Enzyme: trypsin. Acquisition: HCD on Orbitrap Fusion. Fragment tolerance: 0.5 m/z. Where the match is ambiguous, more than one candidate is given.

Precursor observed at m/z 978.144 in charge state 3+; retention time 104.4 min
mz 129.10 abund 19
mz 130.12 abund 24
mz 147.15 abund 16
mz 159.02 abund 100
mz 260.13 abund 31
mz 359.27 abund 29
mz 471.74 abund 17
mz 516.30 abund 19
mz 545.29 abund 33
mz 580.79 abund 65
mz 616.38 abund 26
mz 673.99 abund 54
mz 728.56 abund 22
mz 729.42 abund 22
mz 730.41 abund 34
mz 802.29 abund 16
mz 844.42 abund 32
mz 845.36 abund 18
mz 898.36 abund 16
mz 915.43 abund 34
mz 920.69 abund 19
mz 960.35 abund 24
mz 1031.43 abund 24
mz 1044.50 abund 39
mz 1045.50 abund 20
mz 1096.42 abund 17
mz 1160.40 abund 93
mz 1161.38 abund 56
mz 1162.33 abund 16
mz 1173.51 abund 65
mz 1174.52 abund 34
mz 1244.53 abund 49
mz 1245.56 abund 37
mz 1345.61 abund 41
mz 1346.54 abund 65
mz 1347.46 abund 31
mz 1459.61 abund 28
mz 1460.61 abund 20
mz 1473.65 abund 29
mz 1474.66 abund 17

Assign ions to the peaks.
y1 +K (147.15); y2 +L (260.13); y3 +V (359.27); y4 +W (545.29); y5 +A (616.38); y6 +I (729.42); y7 +D (844.42); y8 +A (915.43); y9 +E (1044.50); y10 +E (1173.51); y11 +A (1244.53); y12 +T (1345.61); y13 +Q (1473.65); b7 (802.29); b9 +SA (960.35); b10 +A (1031.43); b10^2+ (516.30); b11 +E (1160.40); b11^2+ (580.79); b12 +W (1346.54); b12^2+ (673.99); b13 +L (1459.61); b13^2+ (730.41); y1-H2O (129.10); y8-NH3 (898.36); b9-H2O^2+ (471.74); W immonium (159.02); y7 iso1 (845.36); y9 iso1 (1045.50); b11 iso1 (1161.38); y10 iso1 (1174.52); y11 iso1 (1245.56); b12 iso1 (1347.46); b13 iso1 (1460.61); y13 iso1 (1474.66)

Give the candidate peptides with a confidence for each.
M[+15.9949]DPTRGQSAAEWLQTAEEADIAWVLK
Reliability: very high

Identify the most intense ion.
Peak m/z 159.02 -> W immonium: the immonium ion of tryptophan.

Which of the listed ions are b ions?
b7, b9, b10, b11, b12 and b13.